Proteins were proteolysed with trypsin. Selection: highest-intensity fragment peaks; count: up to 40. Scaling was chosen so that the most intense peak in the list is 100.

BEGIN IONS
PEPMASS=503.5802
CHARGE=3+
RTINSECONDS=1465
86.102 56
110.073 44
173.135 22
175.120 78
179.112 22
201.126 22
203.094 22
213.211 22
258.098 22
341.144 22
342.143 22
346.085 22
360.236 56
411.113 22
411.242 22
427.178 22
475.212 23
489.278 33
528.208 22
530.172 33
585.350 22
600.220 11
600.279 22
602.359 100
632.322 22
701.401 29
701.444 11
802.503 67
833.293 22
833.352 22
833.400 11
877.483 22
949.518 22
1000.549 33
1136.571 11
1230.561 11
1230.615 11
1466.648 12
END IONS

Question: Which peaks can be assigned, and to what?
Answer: 175.120 is y1 +R, 360.236 is y3 +GK, 489.278 is y4 +E, 602.359 is y5 +I, 701.444 is y6 +V, 802.503 is y7 +T, 949.518 is y8 +M(ox), 585.350 is y5-NH3, 1000.549 is y9-CH4SO, 1230.615 is y11-CH4SO, 427.178 is b4-H2O, 346.085 is internal DDD

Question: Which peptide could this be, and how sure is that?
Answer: LTDDDM(ox)TVIEGKR (0.99)

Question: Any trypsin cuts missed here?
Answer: Yes, 1: after K12.

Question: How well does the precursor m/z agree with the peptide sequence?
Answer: The theoretical value, m/z 503.5802, yields a relative error of 0.0 ppm.

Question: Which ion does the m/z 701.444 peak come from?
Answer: m/z 701.444 = y6; the last 6 residues (VIEGKR), charge 1+.

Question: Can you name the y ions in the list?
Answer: y1, y3, y4, y5, y6, y7 and y8.